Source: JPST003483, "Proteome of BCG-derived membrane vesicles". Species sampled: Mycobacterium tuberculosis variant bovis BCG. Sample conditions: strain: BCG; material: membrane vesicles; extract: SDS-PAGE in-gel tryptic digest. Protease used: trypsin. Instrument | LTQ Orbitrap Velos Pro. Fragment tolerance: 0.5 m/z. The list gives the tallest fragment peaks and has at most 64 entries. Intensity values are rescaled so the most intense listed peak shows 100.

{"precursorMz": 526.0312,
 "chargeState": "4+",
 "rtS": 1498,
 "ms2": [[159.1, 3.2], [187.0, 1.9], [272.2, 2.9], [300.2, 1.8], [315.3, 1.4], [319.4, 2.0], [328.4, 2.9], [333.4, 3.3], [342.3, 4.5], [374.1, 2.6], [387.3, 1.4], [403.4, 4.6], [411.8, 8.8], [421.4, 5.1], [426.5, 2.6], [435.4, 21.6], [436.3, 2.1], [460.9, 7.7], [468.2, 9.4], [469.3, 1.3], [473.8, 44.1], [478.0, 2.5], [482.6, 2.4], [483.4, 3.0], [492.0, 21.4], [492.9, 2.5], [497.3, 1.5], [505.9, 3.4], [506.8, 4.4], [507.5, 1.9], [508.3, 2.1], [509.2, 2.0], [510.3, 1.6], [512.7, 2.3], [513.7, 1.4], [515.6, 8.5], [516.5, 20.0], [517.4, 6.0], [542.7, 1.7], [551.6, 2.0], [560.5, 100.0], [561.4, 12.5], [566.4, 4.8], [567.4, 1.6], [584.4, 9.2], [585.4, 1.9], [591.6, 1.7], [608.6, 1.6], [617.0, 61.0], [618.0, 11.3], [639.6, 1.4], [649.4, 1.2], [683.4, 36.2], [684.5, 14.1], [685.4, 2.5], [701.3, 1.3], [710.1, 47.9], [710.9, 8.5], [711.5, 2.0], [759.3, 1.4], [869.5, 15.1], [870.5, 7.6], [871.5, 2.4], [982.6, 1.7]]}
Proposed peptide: SARPATVWIAQDGSHHLVR
Estimated confidence: very high, 99%
Share of listed intensity explained: 73%
Bond coverage: 7 of 18
Source protein: Putative phthiocerol dimycocerosate transporter LppX (lppX, P9WK65)
Organism: Mycobacterium tuberculosis
Order taken from the database: S1-A5, A10-Q11, G13-R19
Matched peaks:
y7(2+) 403.4
y8(2+) 460.9
y10(2+) 560.5
y10(3+) 374.1
y11(2+) 617.0
y11(3+) 411.8
y12(2+) 710.1
y12(3+) 473.8
y13(3+) 506.8
b5 483.4
b6 584.4
b7 683.4
b7(2+) 342.3
b8 869.5
b8(2+) 435.4
b9(2+) 492.0
b6-18 566.4
b6-18 isotope 567.4
b6 isotope 585.4
b7 isotope 684.5
b8 isotope 870.5